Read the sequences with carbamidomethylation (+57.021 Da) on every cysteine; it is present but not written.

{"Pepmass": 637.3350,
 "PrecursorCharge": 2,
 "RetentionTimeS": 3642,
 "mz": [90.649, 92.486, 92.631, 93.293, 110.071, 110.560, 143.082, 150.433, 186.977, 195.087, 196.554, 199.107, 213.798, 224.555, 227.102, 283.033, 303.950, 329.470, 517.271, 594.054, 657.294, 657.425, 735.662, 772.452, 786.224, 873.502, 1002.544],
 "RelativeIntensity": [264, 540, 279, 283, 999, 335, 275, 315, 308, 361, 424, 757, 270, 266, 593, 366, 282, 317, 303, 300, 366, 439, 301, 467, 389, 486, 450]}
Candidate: SSPETDGVLQLK
ID confidence: fairly confident, 90%
Formula: C54H92N14O21
Precursor error: -0.5 ppm
Explained intensity: 17%
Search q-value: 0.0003
From protein: Zgc:136472 (zgc:136472, A0A671XCP7)
Location: 31-42
Organism: Sparus aurata
Measured neutral mass: 1272.655 Da
Order taken from the database: S1-P3, G7-K12
Assignments:
y8 873.502
y7 772.452
y9 1002.544
y6 657.425

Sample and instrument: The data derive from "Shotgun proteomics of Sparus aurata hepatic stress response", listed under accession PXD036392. Source organism: Sparus aurata. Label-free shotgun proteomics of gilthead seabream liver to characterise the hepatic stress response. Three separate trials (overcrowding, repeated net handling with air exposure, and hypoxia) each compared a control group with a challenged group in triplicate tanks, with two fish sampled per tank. Sample conditions: material: liver; trial: hypoxia; time: 48 h. Digestion enzyme: trypsin. MS instrument: Q Exactive.